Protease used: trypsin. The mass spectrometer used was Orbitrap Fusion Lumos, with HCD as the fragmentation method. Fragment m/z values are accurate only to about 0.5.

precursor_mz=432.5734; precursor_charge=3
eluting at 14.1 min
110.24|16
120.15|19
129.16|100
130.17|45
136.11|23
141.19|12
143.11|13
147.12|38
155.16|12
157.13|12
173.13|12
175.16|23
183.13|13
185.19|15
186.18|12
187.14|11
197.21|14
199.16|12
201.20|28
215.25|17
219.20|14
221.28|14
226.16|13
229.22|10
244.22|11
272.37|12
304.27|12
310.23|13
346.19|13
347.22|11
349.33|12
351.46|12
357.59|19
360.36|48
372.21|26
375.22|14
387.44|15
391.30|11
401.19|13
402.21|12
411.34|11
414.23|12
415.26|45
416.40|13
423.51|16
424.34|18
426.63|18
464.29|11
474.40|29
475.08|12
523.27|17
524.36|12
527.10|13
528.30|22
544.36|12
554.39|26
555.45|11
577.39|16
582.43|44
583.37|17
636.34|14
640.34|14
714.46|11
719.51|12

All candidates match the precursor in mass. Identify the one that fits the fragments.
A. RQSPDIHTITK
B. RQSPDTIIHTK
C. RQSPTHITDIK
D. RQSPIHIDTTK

Answer: D

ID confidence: almost certain
Fragment assignments:
ion	m/z
imm(H)	110.24
a1 or y1-H2O	129.16
y1	147.12
y3	349.33
b6++	360.36
b3	372.21
y7++	414.23
y4	464.29
b8++	474.40
y5	577.39
b5	582.43
b5 isotope	583.37
y6	714.46
b6	719.51